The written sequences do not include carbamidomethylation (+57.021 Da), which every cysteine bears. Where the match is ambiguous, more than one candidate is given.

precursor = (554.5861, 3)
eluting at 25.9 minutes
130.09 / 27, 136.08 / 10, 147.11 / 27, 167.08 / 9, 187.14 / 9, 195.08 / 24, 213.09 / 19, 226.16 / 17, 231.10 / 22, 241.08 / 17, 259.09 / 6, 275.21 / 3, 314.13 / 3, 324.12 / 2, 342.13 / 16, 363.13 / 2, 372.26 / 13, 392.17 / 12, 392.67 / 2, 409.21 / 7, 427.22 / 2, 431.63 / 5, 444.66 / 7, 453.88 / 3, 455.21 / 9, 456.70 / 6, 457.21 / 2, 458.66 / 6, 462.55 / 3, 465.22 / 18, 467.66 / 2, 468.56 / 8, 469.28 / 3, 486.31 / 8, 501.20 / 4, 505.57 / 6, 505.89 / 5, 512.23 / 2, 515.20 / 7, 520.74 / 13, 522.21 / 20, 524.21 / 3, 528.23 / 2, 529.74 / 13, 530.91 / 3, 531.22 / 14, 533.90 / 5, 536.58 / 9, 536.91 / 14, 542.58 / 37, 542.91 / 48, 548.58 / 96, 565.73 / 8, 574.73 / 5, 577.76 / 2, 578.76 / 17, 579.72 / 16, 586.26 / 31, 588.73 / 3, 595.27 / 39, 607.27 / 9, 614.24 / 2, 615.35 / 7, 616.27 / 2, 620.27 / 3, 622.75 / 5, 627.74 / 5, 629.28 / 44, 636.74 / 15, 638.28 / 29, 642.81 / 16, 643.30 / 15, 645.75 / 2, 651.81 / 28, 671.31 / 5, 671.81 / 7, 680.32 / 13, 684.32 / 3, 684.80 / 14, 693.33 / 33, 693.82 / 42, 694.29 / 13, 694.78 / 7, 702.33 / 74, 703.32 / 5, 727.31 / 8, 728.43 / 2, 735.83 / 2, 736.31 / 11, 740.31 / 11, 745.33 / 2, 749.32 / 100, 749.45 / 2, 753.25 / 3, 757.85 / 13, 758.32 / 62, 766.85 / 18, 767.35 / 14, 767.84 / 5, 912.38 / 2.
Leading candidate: EETLMEYLENPKK plus a calcium ion in place of two protons (+37.947 Da), site not determined (prob. 0.90)
Neutral mass: 1660.736 Da
Matched peaks: {"130.09": "y(1)-NH3", "136.08": "Y immonium", "147.11": "y(1)", "226.16": "int(PK)", "231.10": "a(2)", "241.08": "b(2)-H2O", "259.09": "b(2)", "275.21": "y(2)", "342.13": "b(3)-H2O", "372.26": "y(3)", "455.21": "b(4)-H2O", "468.56": "y(11)+++", "469.28": "y(4)-NH3", "486.31": "y(4)", "520.74": "y(8)-H2O++", "529.74": "y(8)++", "548.58": "prec-H2O+++", "586.26": "b(5)-H2O", "595.27": "y(9)++", "615.35": "y(5)", "642.81": "y(10)-H2O++", "643.30": "y(10)-NH3++", "651.81": "y(10)++", "693.33": "y(11)-H2O++", "693.82": "y(11)-NH3++", "702.33": "y(11)++", "728.43": "y(6)", "749.32": "b(12)-H2O++", "753.25": "b(6)-H2O", "757.85": "y(12)-H2O++", "758.32": "b(12)++", "766.85": "y(12)++"}

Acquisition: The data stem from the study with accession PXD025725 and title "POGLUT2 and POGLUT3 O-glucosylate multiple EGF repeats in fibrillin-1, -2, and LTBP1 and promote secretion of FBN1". Material from Homo sapiens was analysed. Sample conditions: strain: HEK293T; material: recombinant protein purified from conditioned medium; genotype: wild type; protein: FBN1 C-terminal fragment. Cleavage enzyme: trypsin. The fragmentation method was HCD, and the measurements were made on Q Exactive.